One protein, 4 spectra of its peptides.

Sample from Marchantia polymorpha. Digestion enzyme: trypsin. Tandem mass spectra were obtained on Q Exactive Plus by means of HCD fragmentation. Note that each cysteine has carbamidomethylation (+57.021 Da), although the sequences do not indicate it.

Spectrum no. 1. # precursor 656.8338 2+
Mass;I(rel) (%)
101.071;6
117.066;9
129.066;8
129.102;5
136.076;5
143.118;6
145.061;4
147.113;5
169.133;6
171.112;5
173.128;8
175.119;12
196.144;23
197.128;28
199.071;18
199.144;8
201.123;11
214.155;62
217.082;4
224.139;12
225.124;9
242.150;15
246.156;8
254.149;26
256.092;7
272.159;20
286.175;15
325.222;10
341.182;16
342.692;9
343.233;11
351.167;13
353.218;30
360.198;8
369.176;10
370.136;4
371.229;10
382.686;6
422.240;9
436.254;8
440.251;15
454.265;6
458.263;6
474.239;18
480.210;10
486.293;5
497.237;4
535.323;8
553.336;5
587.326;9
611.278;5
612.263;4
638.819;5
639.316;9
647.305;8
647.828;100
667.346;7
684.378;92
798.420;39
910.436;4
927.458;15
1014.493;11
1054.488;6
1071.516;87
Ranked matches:
1) QIGSENPLNNAR (0.99)
Fragment ions: 101.071 a1 | 117.066 GS-CO internal | 143.118 IG-CO internal | 145.061 GS internal | 171.112 IG internal | 175.119 y1 | 199.071 SE-H2O internal | 214.155 a2 | 217.082 SE internal | 224.139 b2-H2O | 225.124 b2-NH3 | 242.150 b2 | 246.156 y2 | 342.692 y6^2 | 360.198 y3 | 369.176 b4-NH3 | 474.239 y4 | 497.237 b5-H2O | 587.326 y5 | 611.278 b6-H2O | 612.263 b6-NH3 | 647.828 precursor-H2O^2 | 667.346 y6-NH3 | 684.378 y6 | 798.420 y7 | 910.436 y8-NH3 | 927.458 y8 | 1014.493 y9 | 1054.488 y10-NH3 | 1071.516 y10

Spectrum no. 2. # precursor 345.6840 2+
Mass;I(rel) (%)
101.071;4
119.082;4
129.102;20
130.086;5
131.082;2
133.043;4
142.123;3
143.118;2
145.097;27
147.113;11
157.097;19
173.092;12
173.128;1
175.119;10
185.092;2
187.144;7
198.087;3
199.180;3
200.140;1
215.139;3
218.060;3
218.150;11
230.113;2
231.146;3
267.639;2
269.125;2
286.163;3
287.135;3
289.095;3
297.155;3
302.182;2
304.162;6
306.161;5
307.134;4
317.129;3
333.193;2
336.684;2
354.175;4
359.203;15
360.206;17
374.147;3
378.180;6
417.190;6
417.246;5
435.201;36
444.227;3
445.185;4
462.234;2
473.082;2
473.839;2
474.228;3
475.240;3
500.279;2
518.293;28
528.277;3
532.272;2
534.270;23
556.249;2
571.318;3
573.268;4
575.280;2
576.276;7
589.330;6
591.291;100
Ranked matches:
1) VGVGCAK (0.99)
Fragment ions: 129.102 a2 | 130.086 y1-NH3 | 133.043 Imm-C(cam) | 147.113 y1 | 157.097 b2 | 200.140 y2-H2O | 218.060 GC internal | 218.150 y2 | 267.639 y5^2 | 289.095 GCA internal | 317.129 VGC internal | 374.147 GVGC internal | 378.180 y3 | 417.190 y4-H2O | 435.201 y4 | 534.270 y5 | 591.291 y6

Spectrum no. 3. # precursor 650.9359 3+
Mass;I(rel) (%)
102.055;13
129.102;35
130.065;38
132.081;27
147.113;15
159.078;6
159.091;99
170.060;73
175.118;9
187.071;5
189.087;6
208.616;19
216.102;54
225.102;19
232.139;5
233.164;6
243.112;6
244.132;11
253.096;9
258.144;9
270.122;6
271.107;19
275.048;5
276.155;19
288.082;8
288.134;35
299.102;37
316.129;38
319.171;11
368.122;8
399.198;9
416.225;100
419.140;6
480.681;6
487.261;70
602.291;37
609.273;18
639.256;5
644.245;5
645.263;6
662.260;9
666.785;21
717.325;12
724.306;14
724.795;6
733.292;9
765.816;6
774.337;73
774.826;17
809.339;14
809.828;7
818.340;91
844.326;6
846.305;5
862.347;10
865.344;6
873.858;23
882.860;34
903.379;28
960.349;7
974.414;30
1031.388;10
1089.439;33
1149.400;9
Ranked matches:
1) WESTDDKDAEGDDAPSGR (0.99)
Fragment ions: 102.055 Imm-E | 159.078 DA-CO internal | 159.091 Imm-W | 175.118 y1 | 187.071 DA internal | 189.087 ST internal | 208.616 y4^2 | 232.139 y2 | 244.132 y5^2 | 288.082 GDD internal | 288.134 a2 | 316.129 b2 | 319.171 y3 | 399.198 y4-NH3 | 416.225 y4 | 419.140 STDD internal | 480.681 b8-NH3^2 | 487.261 y5 | 602.291 y6 | 609.273 y12^2 | 645.263 precursor-NH3^3 | 666.785 y13^2 | 724.306 y14^2 | 765.816 y15-H2O^2 | 774.337 y8 | 774.826 y15^2 | 809.339 y16-H2O^2 | 809.828 y16-NH3^2 | 818.340 y16^2 | 862.347 b7 | 873.858 y17-H2O^2 | 882.860 y17^2 | 903.379 y9 | 960.349 b8-NH3 | 974.414 y10 | 1031.388 b9-NH3 | 1089.439 y11

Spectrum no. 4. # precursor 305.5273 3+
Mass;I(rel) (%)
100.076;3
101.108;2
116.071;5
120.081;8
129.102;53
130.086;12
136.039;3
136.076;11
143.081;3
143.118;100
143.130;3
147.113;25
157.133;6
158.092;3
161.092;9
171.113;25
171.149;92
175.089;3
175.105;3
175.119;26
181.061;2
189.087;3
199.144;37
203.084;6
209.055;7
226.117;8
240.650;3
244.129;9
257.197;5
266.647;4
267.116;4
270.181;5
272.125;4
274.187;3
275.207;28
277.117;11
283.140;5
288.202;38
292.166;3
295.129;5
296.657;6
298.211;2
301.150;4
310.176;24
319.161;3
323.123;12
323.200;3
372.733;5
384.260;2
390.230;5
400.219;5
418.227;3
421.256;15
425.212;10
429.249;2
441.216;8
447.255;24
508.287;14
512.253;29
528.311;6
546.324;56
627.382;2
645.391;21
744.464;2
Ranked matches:
1) AVVVVGDKK (0.99)
Fragment ions: 101.108 Imm-K | 129.102 y1-H2O | 130.086 y1-NH3 | 143.118 a2 | 147.113 y1 | 171.113 b2 | 257.197 y2-H2O | 270.181 b3 | 272.125 VGD internal | 275.207 y2 | 298.211 VVV internal | 301.150 GDK internal | 323.200 y6^2 | 372.733 y7^2 | 390.230 y3 | 400.219 VGDK internal | 429.249 y4-H2O | 447.255 y4 | 528.311 y5-H2O | 546.324 y5 | 627.382 y6-H2O | 645.391 y6 | 744.464 y7

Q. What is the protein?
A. Small ribosomal subunit protein uS5c (AXG93_4346s1010, A0A176WU79).

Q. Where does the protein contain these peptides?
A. WESTDDKDAEGDDAPSGR (111-128), AVVVVGDKK (179-187), VGVGCAK (190-196), QIGSENPLNNAR (272-283).

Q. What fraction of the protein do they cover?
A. 46 of 311 residues (15%).